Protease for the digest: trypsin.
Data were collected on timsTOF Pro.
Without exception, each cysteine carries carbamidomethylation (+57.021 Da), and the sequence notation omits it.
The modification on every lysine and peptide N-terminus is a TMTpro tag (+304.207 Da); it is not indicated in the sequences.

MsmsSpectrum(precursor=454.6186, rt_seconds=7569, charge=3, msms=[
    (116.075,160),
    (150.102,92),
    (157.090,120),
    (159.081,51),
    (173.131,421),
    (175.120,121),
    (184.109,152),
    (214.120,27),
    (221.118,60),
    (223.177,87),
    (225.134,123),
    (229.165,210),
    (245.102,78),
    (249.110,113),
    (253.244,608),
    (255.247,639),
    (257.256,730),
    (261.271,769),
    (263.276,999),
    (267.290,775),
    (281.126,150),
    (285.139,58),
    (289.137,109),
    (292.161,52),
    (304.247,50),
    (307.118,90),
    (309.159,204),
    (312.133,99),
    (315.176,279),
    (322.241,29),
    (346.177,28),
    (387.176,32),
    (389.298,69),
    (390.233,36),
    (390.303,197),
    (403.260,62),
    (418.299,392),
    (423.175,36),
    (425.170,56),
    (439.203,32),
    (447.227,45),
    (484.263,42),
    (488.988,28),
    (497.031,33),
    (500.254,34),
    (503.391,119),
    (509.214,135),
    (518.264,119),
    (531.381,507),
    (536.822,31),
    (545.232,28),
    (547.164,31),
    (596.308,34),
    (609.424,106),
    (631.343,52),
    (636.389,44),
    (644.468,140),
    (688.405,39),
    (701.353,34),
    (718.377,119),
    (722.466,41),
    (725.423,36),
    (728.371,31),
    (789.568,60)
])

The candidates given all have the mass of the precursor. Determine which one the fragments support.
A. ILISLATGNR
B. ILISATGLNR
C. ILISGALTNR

A: ILISLATGNR. b and y ion matches: 9 for A, 6 for B and 6 for C.

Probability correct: 0.99
Ion assignments: 175.120: y1 | 346.177: y3 | 390.303: a1 | 418.299: b1 | 447.227: y4 | 500.254: y5-H2O | 503.391: a2 | 518.264: y5 | 531.381: b2 | 631.343: y6 | 644.468: b3 | 701.353: y7-NH3 | 718.377: y7